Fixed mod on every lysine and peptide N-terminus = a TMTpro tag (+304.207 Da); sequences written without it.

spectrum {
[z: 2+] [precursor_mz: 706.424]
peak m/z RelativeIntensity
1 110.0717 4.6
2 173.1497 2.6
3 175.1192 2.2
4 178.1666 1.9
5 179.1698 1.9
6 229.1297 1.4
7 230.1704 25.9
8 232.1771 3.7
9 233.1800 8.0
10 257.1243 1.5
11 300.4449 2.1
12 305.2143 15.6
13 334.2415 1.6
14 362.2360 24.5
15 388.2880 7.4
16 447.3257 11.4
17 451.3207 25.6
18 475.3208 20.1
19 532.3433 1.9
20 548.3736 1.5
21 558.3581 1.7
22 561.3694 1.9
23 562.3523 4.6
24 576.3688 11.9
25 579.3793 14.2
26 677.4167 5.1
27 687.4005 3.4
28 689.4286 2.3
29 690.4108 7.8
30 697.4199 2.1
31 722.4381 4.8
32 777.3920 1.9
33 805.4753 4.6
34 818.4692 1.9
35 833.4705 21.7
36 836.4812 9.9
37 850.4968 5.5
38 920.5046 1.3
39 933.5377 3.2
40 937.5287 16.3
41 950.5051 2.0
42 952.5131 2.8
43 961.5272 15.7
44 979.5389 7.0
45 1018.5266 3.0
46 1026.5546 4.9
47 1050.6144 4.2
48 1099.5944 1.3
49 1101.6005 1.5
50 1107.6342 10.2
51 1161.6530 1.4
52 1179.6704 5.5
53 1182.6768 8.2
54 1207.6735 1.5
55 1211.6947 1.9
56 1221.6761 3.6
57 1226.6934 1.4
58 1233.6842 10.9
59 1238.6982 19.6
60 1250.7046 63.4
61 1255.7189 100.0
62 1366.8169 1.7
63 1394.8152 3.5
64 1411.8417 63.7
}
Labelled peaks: 451.3207 (y1+) | 579.3793 (y2+) | 836.4812 (y4+) | 937.5287 (y5+) | 1050.6144 (y6+) | 362.2360 (b1+) | 475.3208 (b2+) | 576.3688 (b3+) | 833.4705 (b5+) | 961.5272 (b6+) | 561.3694 (y2-H2O+) | 562.3523 (y2-NH3+) | 689.4286 (y3-H2O+) | 690.4108 (y3-NH3+) | 818.4692 (y4-H2O+) | 920.5046 (y5-NH3+) | 558.3581 (b3-H2O+) | 687.4005 (b4-H2O+) | 334.2415 (a1+) | 447.3257 (a2+) | 548.3736 (a3+) | 805.4753 (a5+) | 933.5377 (a6+) | 697.4199 (precursor-H2O++) | 1411.8417 (precursor+) | 305.2143 (whole tag)
Candidate peptides:
1) GITEQQK (confidence 98%)
Modifications: only the fixed ones; Explained intensity: 46%; Backbone bonds with an ion: 5 of 6; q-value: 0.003; Source protein: X-ray repair cross-complementing protein 5 (XRCC5, P13010); Location: 196-202; Protein's organism: Homo sapiens; Order not shown by the fragments: E4-Q5

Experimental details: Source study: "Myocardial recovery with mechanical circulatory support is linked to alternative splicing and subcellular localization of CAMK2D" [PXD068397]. Species of origin: Homo sapiens. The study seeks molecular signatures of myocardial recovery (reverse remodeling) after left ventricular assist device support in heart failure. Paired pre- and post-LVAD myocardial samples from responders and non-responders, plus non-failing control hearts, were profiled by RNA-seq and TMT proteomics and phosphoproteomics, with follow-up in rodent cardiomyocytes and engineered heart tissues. Cleavage enzyme: trypsin. Acquisition was done on Q Exactive HF-X. Charge deconvolution was applied to those fragments whose charge was readable.